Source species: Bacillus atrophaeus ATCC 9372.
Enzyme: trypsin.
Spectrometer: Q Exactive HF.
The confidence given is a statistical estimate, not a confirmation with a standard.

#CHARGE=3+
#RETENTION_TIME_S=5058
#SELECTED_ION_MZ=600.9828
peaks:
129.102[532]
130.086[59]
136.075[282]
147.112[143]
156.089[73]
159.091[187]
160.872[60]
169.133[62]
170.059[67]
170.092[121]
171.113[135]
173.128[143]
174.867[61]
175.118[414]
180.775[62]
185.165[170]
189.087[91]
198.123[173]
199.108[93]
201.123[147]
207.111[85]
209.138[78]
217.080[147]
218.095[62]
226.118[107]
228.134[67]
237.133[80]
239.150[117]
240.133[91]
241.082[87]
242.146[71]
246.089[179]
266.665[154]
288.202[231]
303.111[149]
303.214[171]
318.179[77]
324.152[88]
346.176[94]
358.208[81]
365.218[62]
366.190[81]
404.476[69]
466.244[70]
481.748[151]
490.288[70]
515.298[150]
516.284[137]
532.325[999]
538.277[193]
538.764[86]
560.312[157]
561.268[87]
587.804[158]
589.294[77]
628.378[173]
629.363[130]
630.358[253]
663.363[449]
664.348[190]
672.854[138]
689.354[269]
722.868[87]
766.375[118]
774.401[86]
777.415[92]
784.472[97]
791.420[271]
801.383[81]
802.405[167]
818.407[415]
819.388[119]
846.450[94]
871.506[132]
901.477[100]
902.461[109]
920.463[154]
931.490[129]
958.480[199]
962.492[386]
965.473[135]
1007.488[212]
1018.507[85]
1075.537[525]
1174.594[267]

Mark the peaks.
175.12 -> y1 +R; 288.20 -> y2 +I; 532.33 -> y4 +PF; 266.67 -> y4++; 663.36 -> y5 +M; 791.42 -> y6 +Q; 920.46 -> y7 +E; 1007.49 -> y8 +S; 358.21 -> b3 +QKT; 228.13 -> b4++ +P; 515.30 -> y4-NH3; 774.40 -> y6-NH3; 902.46 -> y7-H2O; 239.15 -> b2-H2O; 240.13 -> b2-NH3; 777.42 -> b7-NH3; 324.15 -> int(PPE)

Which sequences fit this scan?
QKTPPELSEQMPFIR
Estimated confidence: very high, 99%

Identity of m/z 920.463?
m/z 920.463 represents y7, namely the last 7 residues (EQMPFIR), charge 1+.

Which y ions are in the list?
y1, y2, y4, y5, y6, y7 and y8.

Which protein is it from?
DNA polymerase I (polA, A0ABN3ZCW4), residues 80 to 94.